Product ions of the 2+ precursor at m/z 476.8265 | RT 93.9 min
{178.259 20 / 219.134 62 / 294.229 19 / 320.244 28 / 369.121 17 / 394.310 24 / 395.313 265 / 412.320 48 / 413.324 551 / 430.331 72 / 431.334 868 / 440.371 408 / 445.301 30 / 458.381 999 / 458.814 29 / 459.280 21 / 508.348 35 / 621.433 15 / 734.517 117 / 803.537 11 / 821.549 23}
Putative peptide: LPLAIIISL
Probability correct: 0.25
Next best: VPLVVLISI (0.20); LAPLLLLSL (0.20); PLLLALLSL (0.10)
The fragments do not clearly separate these candidates.
Fragment assignments (best match):
y(2): 219.134
y(4): 445.301
b(5): 508.348
b(6): 621.433
b(7): 734.517
b(8)-H2O: 803.537
b(8): 821.549

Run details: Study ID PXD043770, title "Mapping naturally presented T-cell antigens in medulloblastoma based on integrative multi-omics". Taxonomy: Homo sapiens. Digestion: none; peptides measured without protease treatment. Data were collected with CID fragmentation on Orbitrap Fusion Lumos.